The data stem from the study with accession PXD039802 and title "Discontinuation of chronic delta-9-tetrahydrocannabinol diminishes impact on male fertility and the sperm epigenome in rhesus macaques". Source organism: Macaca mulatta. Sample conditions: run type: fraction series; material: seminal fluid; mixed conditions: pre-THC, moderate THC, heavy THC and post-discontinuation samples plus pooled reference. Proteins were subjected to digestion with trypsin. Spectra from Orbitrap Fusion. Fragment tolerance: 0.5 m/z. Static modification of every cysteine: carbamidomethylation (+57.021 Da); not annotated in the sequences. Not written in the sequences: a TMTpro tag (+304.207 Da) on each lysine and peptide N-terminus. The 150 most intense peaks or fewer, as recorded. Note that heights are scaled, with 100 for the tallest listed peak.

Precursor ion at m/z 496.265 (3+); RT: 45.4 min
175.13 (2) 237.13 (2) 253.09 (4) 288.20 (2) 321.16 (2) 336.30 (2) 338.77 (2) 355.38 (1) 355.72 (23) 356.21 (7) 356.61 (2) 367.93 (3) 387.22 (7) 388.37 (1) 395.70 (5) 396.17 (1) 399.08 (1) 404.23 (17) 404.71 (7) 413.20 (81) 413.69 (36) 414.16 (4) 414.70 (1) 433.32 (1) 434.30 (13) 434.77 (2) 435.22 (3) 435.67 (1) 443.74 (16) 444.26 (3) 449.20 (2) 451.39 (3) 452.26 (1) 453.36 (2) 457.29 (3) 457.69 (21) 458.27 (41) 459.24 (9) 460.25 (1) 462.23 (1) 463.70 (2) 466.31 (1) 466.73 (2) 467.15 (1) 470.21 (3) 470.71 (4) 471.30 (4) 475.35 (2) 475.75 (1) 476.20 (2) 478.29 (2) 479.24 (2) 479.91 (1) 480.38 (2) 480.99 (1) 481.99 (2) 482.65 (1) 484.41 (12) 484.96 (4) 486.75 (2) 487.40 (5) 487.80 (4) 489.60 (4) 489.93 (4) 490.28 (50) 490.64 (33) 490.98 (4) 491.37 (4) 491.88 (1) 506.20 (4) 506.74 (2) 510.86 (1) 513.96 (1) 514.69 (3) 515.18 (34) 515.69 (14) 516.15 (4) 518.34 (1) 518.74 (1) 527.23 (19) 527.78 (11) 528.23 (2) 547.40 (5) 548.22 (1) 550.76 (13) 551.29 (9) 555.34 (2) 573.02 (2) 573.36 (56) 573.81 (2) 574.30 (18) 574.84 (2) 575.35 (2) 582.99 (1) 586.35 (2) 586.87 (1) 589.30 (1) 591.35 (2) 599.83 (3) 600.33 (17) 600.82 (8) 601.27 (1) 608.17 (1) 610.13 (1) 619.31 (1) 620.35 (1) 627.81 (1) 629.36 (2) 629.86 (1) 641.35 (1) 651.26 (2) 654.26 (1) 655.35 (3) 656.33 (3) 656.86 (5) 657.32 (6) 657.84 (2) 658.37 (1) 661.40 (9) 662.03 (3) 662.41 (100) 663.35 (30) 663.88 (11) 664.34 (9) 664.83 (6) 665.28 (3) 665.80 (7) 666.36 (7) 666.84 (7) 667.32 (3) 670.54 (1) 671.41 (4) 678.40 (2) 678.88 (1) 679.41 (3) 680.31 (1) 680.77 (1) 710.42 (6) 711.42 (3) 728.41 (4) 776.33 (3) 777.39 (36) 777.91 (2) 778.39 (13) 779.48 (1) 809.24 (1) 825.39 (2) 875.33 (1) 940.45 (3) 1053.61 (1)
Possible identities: {"EIDDHDAVLR": 0.99}
Formula: C57[13C]7H104N16[15N]2O22; Calculated monoisotopic mass: 1485.7748 Da; Backbone bonds with an ion: 9 of 9; Taxon: Macaca mulatta; Observed mass: 1485.773 Da
Matched peaks: 662.41 = b3, 413.20 = y7^2, 573.36 = y5, 490.28 = p-H2O^3, 458.27 = y4, 777.39 = b4, 515.18 = b6^2, 663.35 = b3 iso1, 355.72 = y6^2, 457.69 = b5^2, 527.23 = y9^2, 600.33 = b8^2, 404.23 = y7-H2O^2, 550.76 = b7^2, 434.30 = b1, 459.24 = y4 iso1, 387.22 = y3, 710.42 = y6, 656.86 = b9^2, 547.40 = b2, 470.71 = y8^2, 940.45 = y8, 711.42 = y6 iso1, 288.20 = y2, 175.13 = y1, 548.22 = b2 iso1, 388.37 = y3 iso1